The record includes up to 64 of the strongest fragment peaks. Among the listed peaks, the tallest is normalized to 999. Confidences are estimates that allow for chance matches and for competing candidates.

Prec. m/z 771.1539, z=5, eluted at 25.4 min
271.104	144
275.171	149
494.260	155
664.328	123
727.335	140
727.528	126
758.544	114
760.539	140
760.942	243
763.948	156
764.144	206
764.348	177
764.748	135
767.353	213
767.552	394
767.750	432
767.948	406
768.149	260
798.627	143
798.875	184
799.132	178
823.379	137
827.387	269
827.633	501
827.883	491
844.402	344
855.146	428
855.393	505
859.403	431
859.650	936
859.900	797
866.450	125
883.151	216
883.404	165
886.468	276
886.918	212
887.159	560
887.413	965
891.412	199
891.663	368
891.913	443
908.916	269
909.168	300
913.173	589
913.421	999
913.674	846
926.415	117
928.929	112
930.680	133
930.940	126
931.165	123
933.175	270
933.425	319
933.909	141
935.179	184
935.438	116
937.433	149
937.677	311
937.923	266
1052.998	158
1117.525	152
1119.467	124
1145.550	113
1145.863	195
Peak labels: y2 at 275.171 | y7 at 886.468 | y8²⁺ at 494.260 | y14²⁺ at 866.450 | y17²⁺ at 1052.998 | y18²⁺ at 1117.525 | y21³⁺ at 844.402 | y29³⁺ at 1145.550 | b3-H2O at 271.104 | parent-H2O⁵⁺ at 767.353 | parent-NH3⁵⁺ at 767.552 | parent-NH3⁵⁺+i at 767.750 | parent-NH3⁵⁺+2i at 767.948 | parent-NH3⁵⁺+3i at 768.149
Leading candidate: NSSQQDNSSRESPSLEDEETKKEEETPKQEEQK selected as M+1
P(correct): 85%
Modifications: none
Formula: C153H248N46O70
Theoretical neutral mass: 3849.7260 Da
Observed mass: 3850.733 Da (M+1 peak)
Residues whose order the peaks leave open: N1-Q4, Q5-S12, P13-L15, D17-E19, T20-E25, P27-E31, Q32-K33

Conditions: The sample comes from Homo sapiens. The sample: strain: U2OS; treatment: hydroxyurea; time: 24 h; extract: His10-SUMO-2 conjugate purification (denaturing). Proteins were subjected to digestion with trypsin. Tandem mass spectra were obtained by HCD.